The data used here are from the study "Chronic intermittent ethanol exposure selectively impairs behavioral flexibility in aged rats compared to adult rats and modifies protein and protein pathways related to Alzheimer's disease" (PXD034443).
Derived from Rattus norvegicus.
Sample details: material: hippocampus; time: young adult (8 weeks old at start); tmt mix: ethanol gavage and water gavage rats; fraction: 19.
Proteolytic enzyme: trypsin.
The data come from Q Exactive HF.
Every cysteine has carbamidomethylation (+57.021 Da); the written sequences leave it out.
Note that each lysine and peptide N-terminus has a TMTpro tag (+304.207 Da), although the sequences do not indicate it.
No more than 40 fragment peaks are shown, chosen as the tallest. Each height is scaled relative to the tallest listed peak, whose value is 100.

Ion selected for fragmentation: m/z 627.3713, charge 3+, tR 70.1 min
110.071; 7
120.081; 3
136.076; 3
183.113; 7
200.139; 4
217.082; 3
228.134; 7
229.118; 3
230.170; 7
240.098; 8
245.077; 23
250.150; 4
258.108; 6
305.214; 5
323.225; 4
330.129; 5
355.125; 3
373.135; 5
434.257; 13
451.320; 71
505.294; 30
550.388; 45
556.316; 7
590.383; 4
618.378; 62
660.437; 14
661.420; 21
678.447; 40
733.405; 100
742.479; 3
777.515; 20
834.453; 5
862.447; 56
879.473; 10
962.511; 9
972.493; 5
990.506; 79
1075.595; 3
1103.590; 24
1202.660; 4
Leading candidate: EALDEQLVQVK
Probability correct: 0.99
PTMs: only the fixed ones | Share of listed intensity explained: 92% | Backbone bonds with an ion: 10 of 10 | Species: Rattus norvegicus | Neutral mass: 1879.092 Da | Order taken from the database: none
Peak annotations: int. VQ-CO = 200.14, int. DE-CO = 217.08, int. VQ = 228.13, int. LD = 229.12, int. EQ-H2O = 240.10, int. DE = 245.08, int. EQ = 258.11, tag ion = 305.21, int. DEQ-H2O = 355.13, int. DEQ = 373.14, b1 = 434.26, y1 = 451.32, b2 = 505.29, y2 = 550.39, a3 = 590.38, b3 = 618.38, y3-H2O = 660.44, y3-NH3 = 661.42, y3 = 678.45, b4 = 733.41, y4 = 777.52, a5 = 834.45, b5 = 862.45, a6 = 962.51, b6-H2O = 972.49, b6 = 990.51, a7 = 1075.60, b7 = 1103.59, b8 = 1202.66